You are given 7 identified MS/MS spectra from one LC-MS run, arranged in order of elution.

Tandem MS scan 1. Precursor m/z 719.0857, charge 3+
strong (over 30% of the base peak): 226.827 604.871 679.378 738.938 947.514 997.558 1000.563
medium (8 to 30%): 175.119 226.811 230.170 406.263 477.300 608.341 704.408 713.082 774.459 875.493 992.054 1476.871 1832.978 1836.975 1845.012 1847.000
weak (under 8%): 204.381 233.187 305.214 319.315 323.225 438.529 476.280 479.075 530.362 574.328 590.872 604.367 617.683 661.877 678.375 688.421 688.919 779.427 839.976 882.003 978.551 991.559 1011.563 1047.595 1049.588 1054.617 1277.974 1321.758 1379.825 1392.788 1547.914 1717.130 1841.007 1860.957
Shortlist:
- [+304.2071]-TAMAPK[+304.2071]PATTTTVTR (secure)
Measured neutral mass: 2154.235 Da
Ions assigned:
ion	m/z
y1	175.119
y4	476.280
y6	678.375
y7	779.427
y9	947.514
y10	1379.825
y11	1476.871
y11(2+)	738.938
y12	1547.914
y12(2+)	774.459
y13(2+)	839.976
y14(2+)	875.493
b1	406.263
b2	477.300
b3	608.341
b4	679.378
b6(2+)	604.871
b8(2+)	688.919
b12-H2O(2+)	882.003
precursor-H2O(3+)	713.082
int PK[+304.2071]	530.362
cleaved tag	305.214

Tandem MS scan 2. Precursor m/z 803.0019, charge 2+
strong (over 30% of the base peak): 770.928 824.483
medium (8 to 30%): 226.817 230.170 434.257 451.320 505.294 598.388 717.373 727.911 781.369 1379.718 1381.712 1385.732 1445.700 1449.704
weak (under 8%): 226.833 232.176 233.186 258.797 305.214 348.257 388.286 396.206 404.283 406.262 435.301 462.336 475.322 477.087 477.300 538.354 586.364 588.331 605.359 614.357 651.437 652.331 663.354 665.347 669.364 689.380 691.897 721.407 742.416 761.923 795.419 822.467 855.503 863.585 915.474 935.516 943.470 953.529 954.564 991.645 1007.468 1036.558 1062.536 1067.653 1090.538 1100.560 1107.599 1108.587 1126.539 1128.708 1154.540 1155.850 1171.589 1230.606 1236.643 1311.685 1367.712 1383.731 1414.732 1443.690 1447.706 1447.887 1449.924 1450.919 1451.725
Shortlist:
- [+304.2071]-TAHQLVLSK[+304.2071] (probable)
Measured neutral mass: 1603.989 Da
Ions assigned:
ion	m/z
y1	451.320
y2	538.354
y3	651.437
y5	863.585
y6	991.645
y7	1128.708
b1	406.262
b2	477.300
b3	614.357
b4	742.416
b5	855.503
b6	954.564
b7	1067.653
a3	586.364
cleaved tag	305.214

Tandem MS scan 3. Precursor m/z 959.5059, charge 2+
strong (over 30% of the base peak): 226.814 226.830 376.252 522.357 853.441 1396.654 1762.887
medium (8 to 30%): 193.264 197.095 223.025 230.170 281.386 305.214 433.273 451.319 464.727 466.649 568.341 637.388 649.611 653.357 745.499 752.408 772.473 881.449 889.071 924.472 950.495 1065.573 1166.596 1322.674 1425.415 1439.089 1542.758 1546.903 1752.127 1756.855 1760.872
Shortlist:
- [+304.2071]-AGYGAEAIEDDAK[+304.2071] (secure)
Measured neutral mass: 1916.997 Da
Ions assigned:
ion	m/z
y1	451.319
y2	522.357
y3	637.388
y4	752.408
y5	881.449
y7	1065.573
y10	1322.674
y12	1542.758
b1	376.252
b2	433.273
b4	653.357
b6	853.441
b7	924.472
b9	1166.596
b11	1396.654
a3	568.341
precursor-H2O(2+)	950.495
cleaved tag	305.214

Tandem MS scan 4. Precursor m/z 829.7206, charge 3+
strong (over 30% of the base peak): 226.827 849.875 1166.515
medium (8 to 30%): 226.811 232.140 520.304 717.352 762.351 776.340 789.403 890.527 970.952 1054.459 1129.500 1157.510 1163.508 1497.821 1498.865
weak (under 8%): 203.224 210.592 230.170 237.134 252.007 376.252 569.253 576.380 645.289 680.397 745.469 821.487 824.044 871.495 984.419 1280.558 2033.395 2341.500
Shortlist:
- [+304.2071]-GASPGDFPREDYETNWEGR (probable)
Measured neutral mass: 2486.140 Da
Ions assigned:
ion	m/z
y2	232.140
y6	762.351
y8	1054.459
y12(2+)	776.340
y13(2+)	849.875
y16(2+)	984.419
b3	520.304
b6	789.403
b11(2+)	717.352
b15(2+)	970.952
precursor-NH3(3+)	824.044

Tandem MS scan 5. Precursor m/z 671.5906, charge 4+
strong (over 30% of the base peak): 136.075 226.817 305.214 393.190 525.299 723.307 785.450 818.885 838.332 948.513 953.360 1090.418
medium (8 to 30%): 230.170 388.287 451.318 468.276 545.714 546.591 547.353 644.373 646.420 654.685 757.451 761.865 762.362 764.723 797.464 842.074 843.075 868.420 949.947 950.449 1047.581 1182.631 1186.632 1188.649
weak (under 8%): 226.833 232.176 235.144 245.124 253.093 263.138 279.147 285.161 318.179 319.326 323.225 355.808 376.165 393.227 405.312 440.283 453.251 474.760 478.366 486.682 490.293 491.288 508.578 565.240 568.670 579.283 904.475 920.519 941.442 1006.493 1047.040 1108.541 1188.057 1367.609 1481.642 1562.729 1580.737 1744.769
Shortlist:
- [+304.2071]-YGFIYVNK[+304.2071]HDDGTGDMSR (secure)
Measured neutral mass: 2682.333 Da
Ions assigned:
ion	m/z
y3	393.190
y5	565.240
y7	723.307
y8	838.332
y9	953.360
y10	1090.418
y10(2+)	545.714
y11(2+)	761.865
y12(2+)	818.885
y13(2+)	868.420
y13(3+)	579.283
y14(2+)	949.947
y15(2+)	1006.493
y17(2+)	1108.541
b1	468.276
b2	525.299
b4	785.450
b5	948.513
b6	1047.581
b8(2+)	797.464
y2-NH3	245.124
y3-NH3	376.165
y14-NH3(2+)	941.442
a1	440.283
a3	644.373
a4	757.451
a5	920.519
int YV-CO	235.144
int HD	253.093
int YV	263.138
int GFI	318.179
int NK[+304.2071]	547.353
int VNK[+304.2071]	646.420
immonium Y	136.075
cleaved tag	305.214
y11(2+) isotope	762.362
y14(2+) isotope	950.449

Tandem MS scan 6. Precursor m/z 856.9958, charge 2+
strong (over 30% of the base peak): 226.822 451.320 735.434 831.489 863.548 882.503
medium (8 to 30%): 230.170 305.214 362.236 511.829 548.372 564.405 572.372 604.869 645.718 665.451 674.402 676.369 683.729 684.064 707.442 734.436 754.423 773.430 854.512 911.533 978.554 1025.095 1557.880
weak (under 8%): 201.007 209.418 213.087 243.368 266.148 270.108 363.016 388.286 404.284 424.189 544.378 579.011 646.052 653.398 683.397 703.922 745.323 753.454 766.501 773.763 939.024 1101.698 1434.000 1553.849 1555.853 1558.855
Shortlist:
- [+304.2071]-GPLYFPPADK[+304.2071] (secure)
Measured neutral mass: 1711.977 Da
Ions assigned:
ion	m/z
y1	451.320
y4	734.436
y5	831.489
y6	978.554
b1	362.236
b3	572.372
b4	735.434
b5	882.503
a3	544.378
a4	707.442
a5	854.512
int PPA	266.148
cleaved tag	305.214

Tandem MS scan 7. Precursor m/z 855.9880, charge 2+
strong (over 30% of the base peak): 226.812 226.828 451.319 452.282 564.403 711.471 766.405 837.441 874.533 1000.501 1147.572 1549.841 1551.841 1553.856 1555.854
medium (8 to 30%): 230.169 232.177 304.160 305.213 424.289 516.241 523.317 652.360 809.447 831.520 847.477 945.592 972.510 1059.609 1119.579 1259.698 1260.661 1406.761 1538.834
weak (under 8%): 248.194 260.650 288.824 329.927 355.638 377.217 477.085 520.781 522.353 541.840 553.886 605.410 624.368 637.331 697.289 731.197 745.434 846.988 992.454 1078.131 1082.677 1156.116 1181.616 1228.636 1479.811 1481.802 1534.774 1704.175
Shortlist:
- [+304.2071]-FAENAYFIK[+304.2071] (secure)
Measured neutral mass: 1709.961 Da
Ions assigned:
ion	m/z
y1	451.319
y2	564.403
y3	711.471
y4	874.533
y6	1059.609
y8	1259.698
b1	452.282
b2	523.317
b3	652.360
b4	766.405
b5	837.441
b6	1000.501
b7	1147.572
b8	1260.661
a1	424.289
a3	624.368
a5	809.447
a6	972.510
a7	1119.579
precursor-H2O(2+)	846.988
precursor-NH3(2+)	847.477
cleaved tag	305.213

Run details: Proteins were proteolysed with trypsin. Instrument for these spectra: Orbitrap Fusion Lumos.